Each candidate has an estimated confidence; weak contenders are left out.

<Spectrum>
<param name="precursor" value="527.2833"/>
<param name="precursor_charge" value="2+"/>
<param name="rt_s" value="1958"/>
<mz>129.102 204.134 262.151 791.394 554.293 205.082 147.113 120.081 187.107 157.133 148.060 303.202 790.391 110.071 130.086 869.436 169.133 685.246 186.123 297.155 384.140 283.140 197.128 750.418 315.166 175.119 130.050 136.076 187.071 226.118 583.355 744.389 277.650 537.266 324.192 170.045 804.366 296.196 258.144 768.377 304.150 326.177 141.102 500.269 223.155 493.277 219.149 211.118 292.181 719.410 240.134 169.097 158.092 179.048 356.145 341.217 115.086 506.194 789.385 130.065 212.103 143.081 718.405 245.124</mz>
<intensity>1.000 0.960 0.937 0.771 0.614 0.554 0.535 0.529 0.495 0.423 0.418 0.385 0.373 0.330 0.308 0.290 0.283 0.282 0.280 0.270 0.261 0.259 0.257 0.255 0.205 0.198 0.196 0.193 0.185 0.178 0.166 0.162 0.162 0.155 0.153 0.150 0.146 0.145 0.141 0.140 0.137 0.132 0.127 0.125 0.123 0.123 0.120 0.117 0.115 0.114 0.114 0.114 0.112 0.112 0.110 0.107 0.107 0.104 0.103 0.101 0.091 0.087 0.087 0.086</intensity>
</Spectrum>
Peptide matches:
#1 KEPAQPVVGE | confident, 99%
Modified residues: none | Precursor mass error: +1.7 ppm | Explained intensity: 19% | Protein match: Protein 4.1 (EPB41L2, A0A3Q1LWK1) | Position in protein: 100-109 | Protein's organism: Bos taurus | Residues the ladder does not order: K1-E2, P3-Q5
Ions assigned: 130.050: y1-H2O; 148.060: y1; 187.071: y2-H2O; 205.082: y2; 240.134: b2-H2O; 258.144: b2; 277.650: b5(2+); 304.150: y3; 326.177: b6(2+); 500.269: y5; 537.266: b5-NH3; 554.293: b5; 750.418: b7

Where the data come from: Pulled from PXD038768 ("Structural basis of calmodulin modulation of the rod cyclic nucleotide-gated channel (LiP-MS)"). The sample analysed here came from Bos taurus. Sample details: material: rod outer segment membranes. Proteolysis was carried out with trypsin. How were the spectra acquired? On Orbitrap Exploris 480, using HCD.